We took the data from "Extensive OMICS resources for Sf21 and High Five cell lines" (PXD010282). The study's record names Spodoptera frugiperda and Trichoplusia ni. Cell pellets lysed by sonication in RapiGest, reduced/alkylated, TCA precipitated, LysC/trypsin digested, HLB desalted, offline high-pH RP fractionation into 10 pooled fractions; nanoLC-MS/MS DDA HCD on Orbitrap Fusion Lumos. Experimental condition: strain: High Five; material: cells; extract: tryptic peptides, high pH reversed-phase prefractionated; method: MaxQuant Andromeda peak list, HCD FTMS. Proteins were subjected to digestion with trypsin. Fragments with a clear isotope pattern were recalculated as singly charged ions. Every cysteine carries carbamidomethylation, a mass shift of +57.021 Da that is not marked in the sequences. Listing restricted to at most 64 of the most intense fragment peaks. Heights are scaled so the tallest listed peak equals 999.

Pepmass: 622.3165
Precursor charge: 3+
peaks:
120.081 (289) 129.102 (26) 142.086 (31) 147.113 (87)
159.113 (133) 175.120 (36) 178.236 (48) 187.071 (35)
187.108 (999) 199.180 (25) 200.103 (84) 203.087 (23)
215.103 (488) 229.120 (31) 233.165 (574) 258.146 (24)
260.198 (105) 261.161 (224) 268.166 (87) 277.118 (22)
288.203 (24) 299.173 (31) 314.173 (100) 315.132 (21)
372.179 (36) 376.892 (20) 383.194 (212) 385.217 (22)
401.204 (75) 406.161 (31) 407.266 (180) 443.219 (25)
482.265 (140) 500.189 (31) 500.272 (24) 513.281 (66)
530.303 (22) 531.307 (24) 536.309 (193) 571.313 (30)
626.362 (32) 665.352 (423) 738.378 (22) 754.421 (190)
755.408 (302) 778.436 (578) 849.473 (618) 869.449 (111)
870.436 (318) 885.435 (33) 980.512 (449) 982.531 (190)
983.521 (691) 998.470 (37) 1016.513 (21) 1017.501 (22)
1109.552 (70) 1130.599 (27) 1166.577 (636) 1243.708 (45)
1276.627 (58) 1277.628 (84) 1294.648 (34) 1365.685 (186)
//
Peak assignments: 147.11 -> y1+ | 260.20 -> y2+ | 407.27 -> y3+ | 536.31 -> y4+ | 665.35 -> y5+ | 778.44 -> y6+ | 849.47 -> y7+ | 980.51 -> y8+ | 1109.55 -> y9+ | 1166.58 -> y10+ | 1294.65 -> y11+ | 1365.69 -> y12+ | 215.10 -> b2+ | 314.17 -> b3+ | 401.20 -> b4+ | 500.27 -> b5+ | 571.31 -> b6+ | 885.44 -> b9+ | 129.10 -> y1-H2O+ | 1276.63 -> y11-H2O+ | 383.19 -> b4-H2O+ | 482.27 -> b5-H2O+ | 738.38 -> b8-H2O+ | 998.47 -> b10-H2O+ | 187.11 -> a2+ | 187.07 -> int GE | 200.10 -> int AQ | 203.09 -> int MA | 233.17 -> int FL-CO | 258.15 -> int SVA | 261.16 -> int FL | 277.12 -> int EF | 299.17 -> int VAQ | 315.13 -> int QGE | 372.18 -> int LEE | 406.16 -> int EEF | 120.08 -> imm F | 1277.63 -> y11-H2O+ isotope
Peptide call: DVVSVAQGEMALEEFLK (0.99)
Chemical formula: C82H133N19O28S
Intensity explained: 74%
Bond coverage: 15 of 16
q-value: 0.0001